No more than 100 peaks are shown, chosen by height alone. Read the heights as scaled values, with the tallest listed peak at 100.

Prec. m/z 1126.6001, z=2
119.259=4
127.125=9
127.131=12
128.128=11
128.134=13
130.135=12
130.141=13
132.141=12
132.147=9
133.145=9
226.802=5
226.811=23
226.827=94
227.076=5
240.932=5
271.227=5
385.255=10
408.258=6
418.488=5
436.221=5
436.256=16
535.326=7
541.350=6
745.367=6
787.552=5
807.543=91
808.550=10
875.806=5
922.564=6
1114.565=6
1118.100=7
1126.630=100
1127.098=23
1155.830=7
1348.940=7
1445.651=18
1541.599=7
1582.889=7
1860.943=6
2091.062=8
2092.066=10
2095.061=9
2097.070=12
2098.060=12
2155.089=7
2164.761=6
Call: [TMTpro]-MVGSGTYNSEDPLVLPIR, 90%
Calculated monoisotopic mass: 2251.1843 Da; Mass error: +0.6 ppm; Backbone bonds with an ion: 6 of 17; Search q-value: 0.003; Protein: Stress response protein (yhbH, Q6MR69); Residues: 155-172; Taxon: Bdellovibrio bacteriovorus; Residues whose order the peaks leave open: G3-N8, S9-E10, P12-L15, P16-R18
Fragment matches: 385.255 y3 +PIR | 807.543 y7 | 922.564 y8 +D | 436.256 b1 +[TMTpro]-M | 535.326 b2 +V | 1114.565 b8 | 1445.651 b11 +SED | 408.258 a1 | 1118.100 parent-17^2+ | 127.125 reporter ion | 127.131 reporter ion | 128.128 reporter ion | 128.134 reporter ion | 130.135 reporter ion | 130.141 reporter ion | 132.141 reporter ion | 132.147 reporter ion | 133.145 reporter ion | 808.550 y7 13C

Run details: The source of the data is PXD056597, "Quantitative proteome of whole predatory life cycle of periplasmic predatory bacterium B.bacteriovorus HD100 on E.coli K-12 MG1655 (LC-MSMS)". The sample under study is from Bdellovibrio bacteriovorus HD100. The sample: strain: HD100 and K-12 MG1655; material: cell pellet; genotype: wild type; medium: Ca/HEPES buffer. Cleavage enzyme: trypsin. The instrument in this experiment was Orbitrap Fusion Lumos.